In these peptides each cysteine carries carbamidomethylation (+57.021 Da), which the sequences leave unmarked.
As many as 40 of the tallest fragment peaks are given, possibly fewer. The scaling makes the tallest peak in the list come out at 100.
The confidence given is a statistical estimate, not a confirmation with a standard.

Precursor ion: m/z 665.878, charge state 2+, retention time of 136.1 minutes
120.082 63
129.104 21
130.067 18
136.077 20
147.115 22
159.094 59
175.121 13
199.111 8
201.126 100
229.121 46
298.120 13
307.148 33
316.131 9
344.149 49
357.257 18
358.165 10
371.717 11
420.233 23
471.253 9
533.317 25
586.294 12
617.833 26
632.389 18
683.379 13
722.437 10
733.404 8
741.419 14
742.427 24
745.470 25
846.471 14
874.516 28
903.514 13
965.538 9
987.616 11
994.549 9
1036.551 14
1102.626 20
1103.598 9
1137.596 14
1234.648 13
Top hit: DLDLELVLLCK (confidence 99%)
PTMs: only the fixed ones
Calculated monoisotopic mass: 1329.7214 Da
Protein: Interleukin enhancer-binding factor 3 (ILF3, Q12906)
Position in protein: 107-117
Organism: Homo sapiens
Observed mass: 1329.741 Da
Order taken from the database: D1-L2
Peaks accounted for:
- 129.104: y1-18
- 147.115: y1
- 201.126: a2
- 229.121: b2
- 307.148: y2
- 344.149: b3
- 358.165: internal DLE
- 420.233: y3
- 471.253: internal LDLE
- 533.317: y4
- 632.389: y5
- 745.470: y6
- 874.516: y7
- 1102.626: y9

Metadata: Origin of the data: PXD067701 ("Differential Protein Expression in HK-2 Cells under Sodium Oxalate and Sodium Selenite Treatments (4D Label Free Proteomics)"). The sample was sourced from Homo sapiens. The sample: strain: HK-2; material: cells. The protease here was trypsin. Fragmentation: HCD; instrument: Q Exactive.